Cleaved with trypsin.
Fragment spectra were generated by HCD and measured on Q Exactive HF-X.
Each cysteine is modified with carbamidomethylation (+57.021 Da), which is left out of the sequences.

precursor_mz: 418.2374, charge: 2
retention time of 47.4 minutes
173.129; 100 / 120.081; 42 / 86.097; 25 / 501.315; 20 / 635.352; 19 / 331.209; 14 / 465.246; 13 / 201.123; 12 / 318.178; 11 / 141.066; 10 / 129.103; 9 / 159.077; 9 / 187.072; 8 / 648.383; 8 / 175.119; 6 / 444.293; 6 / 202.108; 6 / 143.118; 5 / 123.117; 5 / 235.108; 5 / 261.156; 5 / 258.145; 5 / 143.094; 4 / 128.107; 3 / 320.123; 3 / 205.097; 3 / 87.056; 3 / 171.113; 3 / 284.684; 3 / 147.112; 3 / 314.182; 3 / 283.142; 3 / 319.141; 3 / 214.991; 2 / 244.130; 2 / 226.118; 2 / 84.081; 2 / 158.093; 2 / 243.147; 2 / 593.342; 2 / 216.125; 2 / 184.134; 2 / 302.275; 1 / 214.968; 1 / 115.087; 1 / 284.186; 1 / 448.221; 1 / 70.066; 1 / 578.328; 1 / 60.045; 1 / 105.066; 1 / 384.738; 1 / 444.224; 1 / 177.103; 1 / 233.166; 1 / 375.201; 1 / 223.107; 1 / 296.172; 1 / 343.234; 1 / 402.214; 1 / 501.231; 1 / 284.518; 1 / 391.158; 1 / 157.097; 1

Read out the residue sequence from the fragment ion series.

The precursor at m/z 418.2374, charge 2+, has a neutral mass of 834.460 Da.

For the y series, read from the C-terminus and start from water plus a proton (19.018):
y1 147.112: +128.094 = K
y2 261.156: +114.044 = N
y3 318.178: +57.022 = G
y4 465.246: +147.068 = F
y5 578.328: +113.082 = L/I
y6 635.352: +57.024 = G
Delta mass, final y ion to intact peptide (MH+): 200.12 = tentatively L/I + S, or T + V, order unknown

b series, N-terminal end first, starting from the mass of a proton (1.007):
b2 201.123: +200.116 = tentatively L/I + S, or T + V, order unknown
b3 258.145: +57.022 = G

Result: [200.116]GLFGNK, incomplete where a mass is shown. L = Leu or Ile.

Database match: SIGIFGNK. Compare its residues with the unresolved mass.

- SI: calculated 200.116, observed 200.116
Total: 834.460 Da calculated, 834.460 Da from the precursor.

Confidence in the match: 0.99
Peak annotations: [(60.045, "a1"), (84.081, "K-NH3 immonium"), (86.097, "L/I immonium"), (87.056, "N immonium"), (120.081, "F immonium"), (129.103, "y1-H2O"), (143.118, "int(IG-CO)"), (147.112, "y1"), (171.113, "int(IG)"), (173.129, "a2"), (177.103, "int(FG-CO)"), (201.123, "b2"), (205.097, "int(FG)"), (243.147, "y2-H2O"), (244.130, "y2-NH3"), (258.145, "b3"), (261.156, "y2"), (318.178, "y3"), (319.141, "int(FGN)"), (375.201, "int(GIFG)"), (448.221, "y4-NH3"), (465.246, "y4"), (578.328, "y5"), (635.352, "y6")]